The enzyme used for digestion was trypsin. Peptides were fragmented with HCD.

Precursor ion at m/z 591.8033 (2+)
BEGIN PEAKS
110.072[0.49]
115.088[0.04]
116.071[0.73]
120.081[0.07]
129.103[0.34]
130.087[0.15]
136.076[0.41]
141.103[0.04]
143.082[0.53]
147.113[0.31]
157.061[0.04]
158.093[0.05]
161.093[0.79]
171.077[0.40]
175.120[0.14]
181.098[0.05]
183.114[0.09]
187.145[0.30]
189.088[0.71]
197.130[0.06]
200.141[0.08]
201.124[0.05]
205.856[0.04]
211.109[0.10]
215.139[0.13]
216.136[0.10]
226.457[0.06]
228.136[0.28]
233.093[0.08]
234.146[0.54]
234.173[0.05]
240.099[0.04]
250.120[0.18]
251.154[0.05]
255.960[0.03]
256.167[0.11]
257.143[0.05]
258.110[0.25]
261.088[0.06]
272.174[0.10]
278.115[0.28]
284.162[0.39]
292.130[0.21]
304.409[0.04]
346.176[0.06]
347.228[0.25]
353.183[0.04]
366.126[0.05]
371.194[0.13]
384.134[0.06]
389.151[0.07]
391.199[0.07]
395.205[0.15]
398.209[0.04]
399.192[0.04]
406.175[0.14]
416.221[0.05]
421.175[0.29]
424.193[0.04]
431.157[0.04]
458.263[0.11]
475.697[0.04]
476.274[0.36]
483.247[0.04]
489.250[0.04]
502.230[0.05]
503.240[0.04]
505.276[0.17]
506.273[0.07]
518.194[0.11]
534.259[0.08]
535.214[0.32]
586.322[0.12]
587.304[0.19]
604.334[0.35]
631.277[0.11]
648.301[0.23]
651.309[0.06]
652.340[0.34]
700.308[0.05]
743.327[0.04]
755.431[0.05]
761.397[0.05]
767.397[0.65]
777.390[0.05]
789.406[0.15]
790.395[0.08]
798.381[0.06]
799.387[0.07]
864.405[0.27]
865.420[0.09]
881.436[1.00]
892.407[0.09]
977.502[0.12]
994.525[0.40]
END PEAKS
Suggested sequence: STLNYQEISK
Probability correct: 99%
Not ruled out: none in contention
Modified residues: none
Elemental formula: C51H83N13O19
Theoretical neutral mass: 1181.5928 Da
Error: -0.7 ppm
Intensity explained: 65%
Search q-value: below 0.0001
Residues whose order the peaks leave open: S1-T2
Peak identities: y1-H2O (129.103); y1-NH3 (130.087); imm(Y) (136.076); y1 (147.113); a2 (161.093); b2-H2O (171.077); int(IS-H2O) (183.114); int(TL-CO) (187.145); b2 (189.088); int(TL-H2O) (197.130); int(LN-CO) (200.141); int(IS) (201.124); int(TL) (215.139); y2-H2O (216.136); int(LN) (228.136); y2 (234.146); int(QE-H2O) (240.099); int(NY-CO) (250.120); int(QE) (258.110); int(NY) (278.115); b3-H2O (284.162); int(YQ) (292.130); y3 (347.228); int(QEI-H2O) (353.183); int(QEI) (371.194); int(LNY) (391.199); b4-H2O (398.209); b4-NH3 (399.192); int(NYQ) (406.175); int(YQE) (421.175); y4-H2O (458.263); y4 (476.274); y8-NH3^2 (489.250); int(YQEI) (534.259); int(NYQE) (535.214); y5-H2O (586.322); y5-NH3 (587.304); y5 (604.334); y6 (767.397); y7 (881.436); y8-NH3 (977.502); y8 (994.525)